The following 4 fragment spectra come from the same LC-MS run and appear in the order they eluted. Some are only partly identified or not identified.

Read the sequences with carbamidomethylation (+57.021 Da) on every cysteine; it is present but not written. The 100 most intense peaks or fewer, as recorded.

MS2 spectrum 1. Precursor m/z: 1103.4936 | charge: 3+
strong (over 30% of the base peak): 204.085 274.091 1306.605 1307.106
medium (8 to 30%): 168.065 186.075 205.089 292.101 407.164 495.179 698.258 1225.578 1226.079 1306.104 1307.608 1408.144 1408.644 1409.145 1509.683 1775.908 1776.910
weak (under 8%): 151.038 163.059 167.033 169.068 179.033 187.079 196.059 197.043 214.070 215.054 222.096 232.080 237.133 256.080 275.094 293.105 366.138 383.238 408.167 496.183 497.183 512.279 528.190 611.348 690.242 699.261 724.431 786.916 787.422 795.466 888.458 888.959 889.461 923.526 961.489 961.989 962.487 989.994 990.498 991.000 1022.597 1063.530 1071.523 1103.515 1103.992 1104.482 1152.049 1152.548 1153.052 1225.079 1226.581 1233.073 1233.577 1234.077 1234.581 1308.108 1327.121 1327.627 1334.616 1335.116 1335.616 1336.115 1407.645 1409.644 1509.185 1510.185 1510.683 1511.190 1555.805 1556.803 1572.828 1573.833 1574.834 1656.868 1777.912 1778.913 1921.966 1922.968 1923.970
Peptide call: TN(HexNAc4Hex3Fuc1NeuAc1)STFVQALVEHVK
Confidence: probable, 90%
Elemental formula: C137H222N24O69
Share of listed intensity explained: 51%
Peak identities:
- 383.238: y(3) +HVK
- 512.279: y(4) +E
- 611.348: y(5) +V
- 724.431: y(6) +L
- 795.466: y(7) +A
- 923.526: y(8) +Q
- 1022.597: y(9) +V
- 168.065: ox HexNAc-2H2O
- 186.075: ox HexNAc-H2O
- 204.085: ox HexNAc
- 274.091: ox NeuAc-H2O
- 292.101: ox NeuAc
- 366.138: ox HexHexNAc
- 528.190: ox Hex2HexNAc
- 786.916: Y0++
- 888.458: Y1++
- 961.489: Y1+Fuc++
- 989.994: Y2++
- 1152.049: Y4++
- 1233.073: Y5++
- 1572.828: Y0
- 1775.908: Y1
- 1921.966: Y1+Fuc
- 237.133: HV internal
- 169.068: ox HexNAc-2H2O M+1
- 187.079: ox HexNAc-H2O M+1
- 205.089: ox HexNAc M+1
- 275.094: ox NeuAc-H2O M+1
- 293.105: ox NeuAc M+1
- 787.422: Y0++ M+1
- 888.959: Y1++ M+1
- 889.461: Y1++ M+2
- 961.989: Y1+Fuc++ M+1
- 962.487: Y1+Fuc++ M+2
- 990.498: Y2++ M+1
- 991.000: Y2++ M+2
- 1152.548: Y4++ M+1
- 1153.052: Y4++ M+2
- 1233.577: Y5++ M+1
- 1234.077: Y5++ M+2
- 1234.581: Y5++ M+3
- 1573.833: Y0 M+1
- 1574.834: Y0 M+2
- 1776.910: Y1 M+1
- 1777.912: Y1 M+2
- 1778.913: Y1 M+3
- 1922.968: Y1+Fuc M+1
- 1923.970: Y1+Fuc M+2

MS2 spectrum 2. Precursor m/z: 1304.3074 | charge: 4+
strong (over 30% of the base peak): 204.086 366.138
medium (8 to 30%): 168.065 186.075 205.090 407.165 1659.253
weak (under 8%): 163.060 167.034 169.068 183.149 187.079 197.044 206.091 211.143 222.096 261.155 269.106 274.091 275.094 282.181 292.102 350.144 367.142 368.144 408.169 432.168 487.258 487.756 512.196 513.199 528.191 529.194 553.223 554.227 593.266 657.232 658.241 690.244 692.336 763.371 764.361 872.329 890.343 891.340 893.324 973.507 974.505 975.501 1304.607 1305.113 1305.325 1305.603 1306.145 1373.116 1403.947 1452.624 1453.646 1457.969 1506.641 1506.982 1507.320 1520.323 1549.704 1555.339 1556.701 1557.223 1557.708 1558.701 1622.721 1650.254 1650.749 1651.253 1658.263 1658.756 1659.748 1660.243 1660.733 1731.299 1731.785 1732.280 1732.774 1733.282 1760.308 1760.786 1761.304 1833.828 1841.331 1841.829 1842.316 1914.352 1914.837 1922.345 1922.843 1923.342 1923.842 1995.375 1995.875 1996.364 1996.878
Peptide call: unknown

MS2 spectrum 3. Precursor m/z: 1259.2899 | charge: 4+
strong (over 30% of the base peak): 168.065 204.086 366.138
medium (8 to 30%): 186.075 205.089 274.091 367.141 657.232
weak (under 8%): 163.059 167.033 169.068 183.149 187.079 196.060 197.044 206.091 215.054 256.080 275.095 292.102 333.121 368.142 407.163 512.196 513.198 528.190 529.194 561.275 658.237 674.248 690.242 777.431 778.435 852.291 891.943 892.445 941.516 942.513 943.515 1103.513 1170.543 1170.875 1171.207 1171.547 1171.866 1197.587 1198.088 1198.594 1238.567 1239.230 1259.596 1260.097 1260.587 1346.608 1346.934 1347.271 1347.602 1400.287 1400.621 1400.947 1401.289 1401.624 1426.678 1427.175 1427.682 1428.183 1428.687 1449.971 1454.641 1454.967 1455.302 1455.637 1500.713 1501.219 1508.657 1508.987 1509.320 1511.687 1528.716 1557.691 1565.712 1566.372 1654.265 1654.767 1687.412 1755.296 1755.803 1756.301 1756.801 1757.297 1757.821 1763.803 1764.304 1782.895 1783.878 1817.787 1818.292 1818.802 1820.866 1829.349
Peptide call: no peptide assigned

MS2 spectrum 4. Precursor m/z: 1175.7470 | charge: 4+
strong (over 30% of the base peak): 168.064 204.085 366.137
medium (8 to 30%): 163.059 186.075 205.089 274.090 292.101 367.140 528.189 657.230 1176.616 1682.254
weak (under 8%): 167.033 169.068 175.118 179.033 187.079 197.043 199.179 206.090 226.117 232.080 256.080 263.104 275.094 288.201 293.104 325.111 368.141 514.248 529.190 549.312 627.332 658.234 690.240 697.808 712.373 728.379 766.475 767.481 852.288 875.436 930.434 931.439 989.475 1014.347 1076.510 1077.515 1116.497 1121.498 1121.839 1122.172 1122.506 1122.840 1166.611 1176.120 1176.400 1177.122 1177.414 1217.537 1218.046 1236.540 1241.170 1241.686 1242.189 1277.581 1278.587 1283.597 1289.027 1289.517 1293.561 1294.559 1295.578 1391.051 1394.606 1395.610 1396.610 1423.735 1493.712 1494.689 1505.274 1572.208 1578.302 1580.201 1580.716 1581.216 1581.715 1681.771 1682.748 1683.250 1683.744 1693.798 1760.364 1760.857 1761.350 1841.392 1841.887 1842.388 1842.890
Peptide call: LLDGDLTSDPSYFQNVTGCSNYYNFLR, glycosylated (about 1541 Da of glycan, composition uncertain)
Confidence: probable, 90%
Peak identities:
- 175.118: y(1) +R
- 288.201: y(2) +L
- 549.312: y(4) +NF
- 712.373: y(5) +Y
- 875.436: y(6) +Y
- 989.475: y(7) +N
- 1076.510: y(8) +S
- 1236.540: y(9) +C
- 1293.561: y(10) +G
- 1394.606: y(11) +T
- 697.808: y(11)++
- 514.248: b(5)
- 627.332: b(6) +L
- 728.379: b(7) +T
- 930.434: b(9) +SD
- 1277.581: b(12) +PSY
- 199.179: a(2)
- 168.064: ox HexNAc-2H2O
- 186.075: ox HexNAc-H2O
- 204.085: ox HexNAc
- 366.137: ox HexHexNAc
- 528.189: ox Hex2HexNAc
- 1121.498: Y1+++
- 1580.201: Y0++
- 169.068: ox HexNAc-2H2O M+1
- 187.079: ox HexNAc-H2O M+1
- 205.089: ox HexNAc M+1
- 206.090: ox HexNAc M+2
- 367.140: ox HexHexNAc M+1
- 368.141: ox HexHexNAc M+2
- 529.190: ox Hex2HexNAc M+1
- 931.439: b(9) M+1
- 1077.515: y(8) M+1
- 1121.839: Y1+++ M+1
- 1122.172: Y1+++ M+2
- 1122.506: Y1+++ M+3
- 1278.587: b(12) M+1
- 1294.559: y(10) M+1
- 1395.610: y(11) M+1
- 1396.610: y(11) M+2
- 1580.716: Y0++ M+1
- 1581.216: Y0++ M+2
- 1581.715: Y0++ M+3

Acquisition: Cleavage enzyme: trypsin. Tandem mass spectra were obtained by HCD.